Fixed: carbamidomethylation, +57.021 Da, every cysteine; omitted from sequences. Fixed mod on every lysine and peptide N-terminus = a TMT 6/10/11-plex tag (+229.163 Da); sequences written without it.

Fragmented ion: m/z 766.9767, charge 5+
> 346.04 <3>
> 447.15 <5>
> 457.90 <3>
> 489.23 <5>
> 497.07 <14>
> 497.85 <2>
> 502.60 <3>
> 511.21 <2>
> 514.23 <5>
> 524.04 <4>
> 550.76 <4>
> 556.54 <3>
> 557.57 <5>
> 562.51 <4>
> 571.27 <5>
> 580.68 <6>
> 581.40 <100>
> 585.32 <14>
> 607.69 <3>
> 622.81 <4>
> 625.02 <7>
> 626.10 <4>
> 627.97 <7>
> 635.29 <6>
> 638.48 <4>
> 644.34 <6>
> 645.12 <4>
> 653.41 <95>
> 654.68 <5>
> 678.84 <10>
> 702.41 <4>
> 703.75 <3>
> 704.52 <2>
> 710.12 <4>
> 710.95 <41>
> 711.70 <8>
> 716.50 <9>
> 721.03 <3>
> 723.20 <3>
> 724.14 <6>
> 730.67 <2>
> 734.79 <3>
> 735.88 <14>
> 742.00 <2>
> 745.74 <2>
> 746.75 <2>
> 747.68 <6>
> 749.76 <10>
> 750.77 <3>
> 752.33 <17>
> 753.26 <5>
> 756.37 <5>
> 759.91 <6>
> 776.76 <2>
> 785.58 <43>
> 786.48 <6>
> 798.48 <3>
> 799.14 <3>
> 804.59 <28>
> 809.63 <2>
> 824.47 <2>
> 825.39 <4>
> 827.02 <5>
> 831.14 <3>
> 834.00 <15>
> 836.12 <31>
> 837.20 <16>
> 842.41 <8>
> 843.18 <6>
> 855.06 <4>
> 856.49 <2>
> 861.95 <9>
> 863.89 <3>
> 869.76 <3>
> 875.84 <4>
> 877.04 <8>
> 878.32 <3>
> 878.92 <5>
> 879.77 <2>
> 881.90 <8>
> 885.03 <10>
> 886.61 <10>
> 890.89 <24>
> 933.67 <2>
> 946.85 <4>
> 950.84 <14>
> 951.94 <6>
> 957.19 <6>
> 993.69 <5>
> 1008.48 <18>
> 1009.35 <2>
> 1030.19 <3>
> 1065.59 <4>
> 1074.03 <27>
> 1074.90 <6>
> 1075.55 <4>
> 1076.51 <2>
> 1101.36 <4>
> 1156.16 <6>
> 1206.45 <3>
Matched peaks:
- y5, 752.33
- y8, 993.69
- y10(2+), 581.40
- y12(2+), 653.41
- y13(2+), 710.95
- b10(2+), 678.84
- b11(2+), 735.88
- b12(2+), 785.58
- b13(2+), 836.12
- b14(2+), 886.61
- b15(2+), 950.84
- b16(2+), 1008.48
- b17(2+), 1074.03
- y5 isotope, 753.26
Top candidate: NRPETSLNQSNVTTEDMYTN[+0.9840]GSPAPGSPAHAK
Confidence in the match: fairly confident, 90%
Monoisotopic mass: 3829.8583 Da
Precursor error: -2.9 ppm
Share of listed intensity explained: 48%
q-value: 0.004
Protein match: 55 kDa erythrocyte membrane protein (Mpp1, P70290)
Species: Mus musculus
Neutral mass: 3829.847 Da

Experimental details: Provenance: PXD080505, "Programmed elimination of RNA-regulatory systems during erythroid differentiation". Species listed for the study: Homo sapiens and Mus musculus. Sample details: material: sorted blood reticulocytes; method: TMT multiplexed, SPS-MS3 with FAIMS; fraction: BPRP fraction 08. Digestion enzyme: trypsin. Fragmented by CID. The fragment scans are low resolution (about ±0.5 m/z).